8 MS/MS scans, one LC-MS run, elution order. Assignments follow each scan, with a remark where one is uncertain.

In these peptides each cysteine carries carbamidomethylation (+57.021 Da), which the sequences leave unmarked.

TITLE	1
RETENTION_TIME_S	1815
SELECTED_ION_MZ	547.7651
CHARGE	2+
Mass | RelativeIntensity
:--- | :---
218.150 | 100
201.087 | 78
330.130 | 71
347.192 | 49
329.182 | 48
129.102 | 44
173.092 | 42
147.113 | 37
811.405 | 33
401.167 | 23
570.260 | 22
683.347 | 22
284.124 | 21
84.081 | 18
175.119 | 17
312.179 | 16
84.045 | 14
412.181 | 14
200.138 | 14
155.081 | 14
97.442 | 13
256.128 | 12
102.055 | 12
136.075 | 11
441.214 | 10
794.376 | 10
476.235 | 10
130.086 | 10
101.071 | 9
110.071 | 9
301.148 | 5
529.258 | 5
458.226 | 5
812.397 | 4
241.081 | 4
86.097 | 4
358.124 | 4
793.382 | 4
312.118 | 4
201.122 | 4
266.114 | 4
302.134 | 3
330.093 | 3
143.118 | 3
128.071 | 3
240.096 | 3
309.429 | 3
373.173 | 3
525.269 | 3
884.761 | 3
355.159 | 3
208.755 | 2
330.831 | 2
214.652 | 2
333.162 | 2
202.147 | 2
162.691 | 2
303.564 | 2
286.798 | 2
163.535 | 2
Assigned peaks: 175.12 = y1+ +R; 312.18 = y2+ +H; 441.21 = y3+ +E; 570.26 = y4+ +E; 683.35 = y5+ +I; 811.41 = y6+ +Q; 284.12 = b2+ +[+26.0157]-EQ; 412.18 = b3+ +Q; 525.27 = b4+ +I; 794.38 = y6-NH3+; 266.11 = b2-H2O+; 128.07 = a1+; 256.13 = a2+; 84.05 = Imm-E-H2O; 86.10 = Imm-L/I; 101.07 = Imm-Q; 102.06 = Imm-E; 110.07 = Imm-H
ID: [+26.0157]-EQQIEEHR (more likely than not)
Measured neutral mass: 1093.516 Da

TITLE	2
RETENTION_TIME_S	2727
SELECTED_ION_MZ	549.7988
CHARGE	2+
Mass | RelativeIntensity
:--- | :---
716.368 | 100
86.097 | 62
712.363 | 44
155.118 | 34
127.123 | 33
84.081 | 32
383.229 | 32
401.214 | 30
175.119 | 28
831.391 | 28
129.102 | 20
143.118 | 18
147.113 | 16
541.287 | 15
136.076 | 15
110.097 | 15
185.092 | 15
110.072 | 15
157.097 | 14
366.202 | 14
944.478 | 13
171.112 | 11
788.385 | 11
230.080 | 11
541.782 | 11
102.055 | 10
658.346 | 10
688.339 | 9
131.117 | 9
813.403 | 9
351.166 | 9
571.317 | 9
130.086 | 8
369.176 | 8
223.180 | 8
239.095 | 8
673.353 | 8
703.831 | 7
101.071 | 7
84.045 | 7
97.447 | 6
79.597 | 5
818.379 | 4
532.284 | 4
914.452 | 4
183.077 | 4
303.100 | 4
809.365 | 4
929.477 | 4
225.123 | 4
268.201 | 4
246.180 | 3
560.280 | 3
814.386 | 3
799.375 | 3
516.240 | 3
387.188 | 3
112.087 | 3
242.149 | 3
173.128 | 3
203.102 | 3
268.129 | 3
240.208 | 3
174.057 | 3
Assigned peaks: 175.12 = y1+ +R; 716.37 = y7+; 831.39 = y8+ +D; 944.48 = y9+ +L; 155.12 = b1+ +[+26.0157]-K; 268.20 = b2+ +L; 383.23 = b3+ +D; 366.20 = b3-NH3+; 127.12 = a1+; 240.21 = a2+; 541.29 = precursor-NH3++; 84.05 = Imm-Q-NH3; 84.08 = Imm-K-NH3; 86.10 = Imm-L/I; 101.07 = Imm-Q; 112.09 = Imm-R-NH3
ID: [+26.0157]-KLDPAQSASR (less likely)
Measured neutral mass: 1097.583 Da

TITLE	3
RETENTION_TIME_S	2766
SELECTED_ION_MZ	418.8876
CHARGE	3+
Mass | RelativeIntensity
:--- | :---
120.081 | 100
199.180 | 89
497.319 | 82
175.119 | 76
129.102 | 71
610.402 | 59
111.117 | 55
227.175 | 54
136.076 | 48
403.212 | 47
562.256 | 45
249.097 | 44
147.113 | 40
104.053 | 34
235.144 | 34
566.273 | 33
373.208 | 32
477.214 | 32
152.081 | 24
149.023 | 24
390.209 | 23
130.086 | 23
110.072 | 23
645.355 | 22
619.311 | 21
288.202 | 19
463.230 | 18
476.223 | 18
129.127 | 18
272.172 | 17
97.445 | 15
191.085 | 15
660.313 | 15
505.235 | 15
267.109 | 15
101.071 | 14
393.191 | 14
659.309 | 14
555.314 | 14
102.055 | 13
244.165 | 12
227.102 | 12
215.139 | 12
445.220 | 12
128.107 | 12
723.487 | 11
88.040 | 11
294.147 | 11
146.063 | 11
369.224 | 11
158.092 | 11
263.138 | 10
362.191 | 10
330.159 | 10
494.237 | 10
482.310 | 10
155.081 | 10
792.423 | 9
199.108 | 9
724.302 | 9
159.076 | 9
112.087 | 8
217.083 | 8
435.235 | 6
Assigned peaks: 147.11 = y1+ +K; 373.21 = y3+ +PE; 645.36 = y6+ +SGK; 792.42 = y7+ +F; 267.11 = b2+ +[+42.0106]-HS; 463.23 = b4+ +PV; 129.10 = y1-H2O+; 130.09 = y1-NH3+; 249.10 = b2-H2O+; 445.22 = b4-H2O+; 152.08 = a1+; 435.24 = a4+; 102.06 = Imm-E; 110.07 = Imm-H; 120.08 = Imm-F
ID: [+42.0106]-HSPVFSGKPEK (more likely than not)
Measured neutral mass: 1253.641 Da

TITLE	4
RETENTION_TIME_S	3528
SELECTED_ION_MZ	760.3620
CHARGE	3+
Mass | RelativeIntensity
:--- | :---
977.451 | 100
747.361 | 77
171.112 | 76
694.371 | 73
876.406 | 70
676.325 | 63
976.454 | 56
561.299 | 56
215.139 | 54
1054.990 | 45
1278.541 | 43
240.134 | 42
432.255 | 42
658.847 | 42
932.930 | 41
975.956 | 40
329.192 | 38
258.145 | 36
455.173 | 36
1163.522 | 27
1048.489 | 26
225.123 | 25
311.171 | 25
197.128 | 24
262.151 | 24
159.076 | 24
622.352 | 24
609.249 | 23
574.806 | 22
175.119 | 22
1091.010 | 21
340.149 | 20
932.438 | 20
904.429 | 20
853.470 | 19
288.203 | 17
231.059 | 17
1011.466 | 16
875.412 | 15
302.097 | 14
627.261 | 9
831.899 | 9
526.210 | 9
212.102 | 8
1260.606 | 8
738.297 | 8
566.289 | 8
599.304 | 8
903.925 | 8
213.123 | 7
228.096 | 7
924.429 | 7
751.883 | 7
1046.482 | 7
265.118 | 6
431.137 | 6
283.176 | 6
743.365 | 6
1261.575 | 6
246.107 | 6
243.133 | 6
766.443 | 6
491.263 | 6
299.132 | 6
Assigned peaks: 175.12 = y1+ +R; 329.19 = y3+ +PG; 622.35 = y5+ +HR; 574.81 = y10++; 658.85 = y12++ +PA; 694.37 = y13++ +A; 751.88 = y14++ +D; 831.90 = y15++ +C; 875.41 = y16++ +S; 903.93 = y17++ +G; 932.44 = y18++ +G; 1011.47 = y20++ +AS; 1054.99 = y21++ +S; 171.11 = b2+ +VA; 258.15 = b3+ +S; 975.96 = b20++; 566.29 = y10-NH3++; 743.37 = y14-NH3++; 1046.48 = y21-NH3++; 240.13 = b3-H2O+; 311.17 = b4-H2O+; 228.10 = internal SAS-H2O; 246.11 = internal SAS; 976.45 = b20++ 13C
ID: VASASGGSCDAPAPAPFNHRPGR (almost certain)
Molecular formula: C95H147N33O31S
Precursor error: -0.9 ppm
Explained intensity: 39%
Protein: Drebrin (Dbn1, Q9QXS6)
Measured neutral mass: 2278.064 Da

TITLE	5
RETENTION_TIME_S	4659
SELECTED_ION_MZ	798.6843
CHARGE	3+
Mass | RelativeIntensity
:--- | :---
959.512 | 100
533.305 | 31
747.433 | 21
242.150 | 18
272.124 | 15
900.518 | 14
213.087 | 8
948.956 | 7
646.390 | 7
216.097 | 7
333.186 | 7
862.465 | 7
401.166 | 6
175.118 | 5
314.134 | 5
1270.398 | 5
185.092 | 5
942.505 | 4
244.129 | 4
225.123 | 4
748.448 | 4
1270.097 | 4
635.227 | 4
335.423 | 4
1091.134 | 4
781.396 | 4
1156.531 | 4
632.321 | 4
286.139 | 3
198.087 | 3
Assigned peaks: 175.12 = y1+ +R; 333.19 = y3+ +AS; 533.31 = y5+ +SI; 646.39 = y6+ +I; 747.43 = y7+ +T; 862.47 = y8+ +D; 959.51 = y9+ +P; 272.12 = b3+ +DGV; 401.17 = b4+ +E; 244.13 = a3+; 185.09 = internal PD-CO; 198.09 = internal SQ-H2O; 213.09 = internal PD; 216.10 = internal SQ; 286.14 = internal GVE; 314.13 = internal PDT
ID: DGVEDGDSQGDGSSQPDTISIASR with an M+1 precursor (highly likely)
Molecular formula: C93H149N29O45
Explained intensity: 74%
Protein: Kalirin (Kalrn, A2CG49)
Measured neutral mass: 2393.031 Da (M+1 peak)

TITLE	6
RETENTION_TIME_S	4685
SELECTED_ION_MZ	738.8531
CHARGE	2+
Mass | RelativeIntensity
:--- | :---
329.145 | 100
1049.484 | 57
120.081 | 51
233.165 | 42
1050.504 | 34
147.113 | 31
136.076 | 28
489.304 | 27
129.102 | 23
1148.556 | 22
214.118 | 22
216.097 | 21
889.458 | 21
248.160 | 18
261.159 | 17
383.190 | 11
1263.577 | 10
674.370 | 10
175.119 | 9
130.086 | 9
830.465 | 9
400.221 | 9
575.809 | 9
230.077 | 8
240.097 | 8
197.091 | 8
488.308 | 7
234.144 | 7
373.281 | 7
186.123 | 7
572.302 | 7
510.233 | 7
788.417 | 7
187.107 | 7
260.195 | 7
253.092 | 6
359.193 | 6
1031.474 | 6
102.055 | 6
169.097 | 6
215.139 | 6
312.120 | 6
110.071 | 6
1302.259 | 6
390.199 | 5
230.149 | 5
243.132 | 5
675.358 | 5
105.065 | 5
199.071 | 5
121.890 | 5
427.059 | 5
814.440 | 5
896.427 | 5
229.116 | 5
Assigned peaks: 147.11 = y1+ +K; 260.20 = y2+ +I; 373.28 = y3+ +L; 488.31 = y4+ +D; 674.37 = y6+ +GQ[+0.9840]; 788.42 = y7+ +N; 889.46 = y8+ +T; 1049.48 = y9+ +C; 1148.56 = y10+ +V; 1263.58 = y11+ +D; 214.12 = b2+ +VN; 329.15 = b3+ +D; 129.10 = y1-H2O+; 130.09 = y1-NH3+; 1031.47 = y9-H2O+; 197.09 = b2-NH3+; 312.12 = b3-NH3+; 186.12 = a2+; 216.10 = internal TN; 229.12 = internal DL; 230.08 = internal ND
ID: VNDVCTNGQ[+0.9840]DLIK (more likely than not) or VNDVCTN[+0.9840]GQDLIK (less likely)
Protein: Spectrin alpha chain, non-erythrocytic 1 (Sptan1, P16546)
Measured neutral mass: 1475.692 Da

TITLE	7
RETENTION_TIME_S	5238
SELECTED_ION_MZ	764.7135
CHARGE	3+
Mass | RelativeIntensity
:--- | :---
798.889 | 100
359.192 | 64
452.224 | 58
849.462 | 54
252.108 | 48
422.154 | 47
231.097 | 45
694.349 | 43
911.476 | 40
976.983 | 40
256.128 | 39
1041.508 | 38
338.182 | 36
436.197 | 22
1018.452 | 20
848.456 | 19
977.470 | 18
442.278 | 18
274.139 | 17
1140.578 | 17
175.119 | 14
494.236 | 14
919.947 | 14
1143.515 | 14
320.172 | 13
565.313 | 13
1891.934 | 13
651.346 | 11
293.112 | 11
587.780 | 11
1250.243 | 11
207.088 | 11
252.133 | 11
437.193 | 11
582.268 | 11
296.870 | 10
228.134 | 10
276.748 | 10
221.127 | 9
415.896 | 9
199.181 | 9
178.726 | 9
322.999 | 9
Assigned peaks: 175.12 = y1+ +R; 436.20 = y3+ +CT; 1018.45 = y9+; 587.78 = y10++ +R; 798.89 = y14++; 919.95 = y16++ +LE; 976.98 = y17++ +N; 338.18 = b3+ +LSH; 452.22 = b4+ +N; 565.31 = b5+ +L; 694.35 = b6+ +E; 320.17 = b3-H2O+; 494.24 = internal HNLE
ID: LSHNLEPPLDRPAGLEDCTR with an M+2 precursor (highly likely)
Molecular formula: C96H156N30O33S
Explained intensity: 38%
Protein: Sorbin and SH3 domain containing 1 (Sorbs1, A0A286YCI8)
Measured neutral mass: 2291.119 Da (M+2 peak)

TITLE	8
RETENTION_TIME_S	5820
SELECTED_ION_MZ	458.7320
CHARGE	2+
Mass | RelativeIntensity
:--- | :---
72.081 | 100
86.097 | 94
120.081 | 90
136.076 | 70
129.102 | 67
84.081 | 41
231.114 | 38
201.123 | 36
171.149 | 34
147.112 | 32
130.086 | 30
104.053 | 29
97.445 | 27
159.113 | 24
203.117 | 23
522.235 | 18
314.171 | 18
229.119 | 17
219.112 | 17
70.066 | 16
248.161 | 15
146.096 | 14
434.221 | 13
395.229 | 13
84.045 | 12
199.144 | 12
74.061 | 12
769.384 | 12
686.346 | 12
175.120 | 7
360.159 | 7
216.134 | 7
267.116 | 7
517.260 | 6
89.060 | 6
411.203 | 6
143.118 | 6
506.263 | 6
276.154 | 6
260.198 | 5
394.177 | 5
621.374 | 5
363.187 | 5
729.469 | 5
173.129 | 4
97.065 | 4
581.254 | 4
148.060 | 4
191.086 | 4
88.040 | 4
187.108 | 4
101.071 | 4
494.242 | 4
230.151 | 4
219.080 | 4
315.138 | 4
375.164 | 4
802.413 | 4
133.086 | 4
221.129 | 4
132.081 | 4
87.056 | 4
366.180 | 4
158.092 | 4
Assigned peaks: 147.11 = y1+ +K; 248.16 = y2+ +T; 395.23 = y3+ +F; 686.35 = y5+ +YQ; 231.11 = b2+ +[+26.0157]-FG; 394.18 = b3+ +Y; 522.24 = b4+ +Q; 129.10 = y1-H2O+; 130.09 = y1-NH3+; 230.15 = y2-H2O+; 506.26 = y4-NH3+; 363.19 = y6-H2O++; 146.10 = a1+; 203.12 = a2+; 366.18 = a3+; 494.24 = a4+; 74.06 = Imm-T; 84.05 = Imm-Q-NH3; 84.08 = Imm-K-NH3; 101.07 = Imm-Q; 120.08 = Imm-F; 136.08 = Imm-Y
ID: [+26.0157]-FGYQFTK (more likely than not)
Measured neutral mass: 915.449 Da

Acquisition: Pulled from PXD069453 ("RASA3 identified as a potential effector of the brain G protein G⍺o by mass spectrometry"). The origin of the sample is Mus musculus. Sample details: material: whole brain lysate immunoprecipitate; treatment: control IgG IP; extract: gel plug in-gel tryptic digest. Digest: trypsin. The measurements used Q Exactive Plus as the mass spectrometer and HCD for fragmentation.